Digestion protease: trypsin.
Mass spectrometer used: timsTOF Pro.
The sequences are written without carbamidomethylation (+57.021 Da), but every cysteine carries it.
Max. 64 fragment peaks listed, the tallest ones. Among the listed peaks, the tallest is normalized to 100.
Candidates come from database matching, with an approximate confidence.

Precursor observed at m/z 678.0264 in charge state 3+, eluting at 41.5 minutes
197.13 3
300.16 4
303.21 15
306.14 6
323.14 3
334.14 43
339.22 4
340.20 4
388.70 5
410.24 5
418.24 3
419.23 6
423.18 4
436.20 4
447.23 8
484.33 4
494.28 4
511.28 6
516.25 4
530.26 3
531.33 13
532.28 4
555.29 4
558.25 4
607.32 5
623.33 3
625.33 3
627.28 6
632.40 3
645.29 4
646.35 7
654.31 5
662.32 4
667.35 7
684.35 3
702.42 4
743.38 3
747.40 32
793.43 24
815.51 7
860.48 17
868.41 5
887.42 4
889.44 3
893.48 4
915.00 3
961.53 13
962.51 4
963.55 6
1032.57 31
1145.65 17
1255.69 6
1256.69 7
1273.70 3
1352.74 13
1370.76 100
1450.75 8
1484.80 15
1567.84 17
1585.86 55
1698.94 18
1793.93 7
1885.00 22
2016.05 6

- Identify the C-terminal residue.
  It is arginine (R).

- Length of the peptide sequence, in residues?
  The peptide has 18 residues.

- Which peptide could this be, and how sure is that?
  FGEITNPQLATITDLDKR
Chance of being right: 99%

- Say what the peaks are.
  1370.76  y12
1585.86  y14
334.14  b3
747.40  y6
1032.57  y9
793.43  y14^2
1885.00  y17
1698.94  y15
860.48  y7
1567.84  y14-H2O
1145.65  y10
303.21  y2
1484.80  y13
961.53  y8
531.33  y4
1352.74  y12-H2O
447.23  b4
646.35  y5
1256.69  y11-NH3
419.23  a4
306.14  a3
1255.69  y11-H2O
511.28  internal-PQLAT
410.24  internal-PQLA
887.42  b8
645.29  b6-NH3
662.32  b6
300.16  internal-GEI
530.26  b5-H2O
1273.70  y11
418.24  y3

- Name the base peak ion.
  That peak, m/z 1370.76, is y12: the last 12 residues (PQLATITDLDKR), charge 1+.

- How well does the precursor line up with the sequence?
  Calc. m/z 678.0285, error -3.1 ppm.

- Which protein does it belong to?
  NADH-quinone oxidoreductase chain M (nuoM, A0A0H3C7Z6), residues 440 to 457.

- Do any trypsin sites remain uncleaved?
  Total missed: 1 (after K17).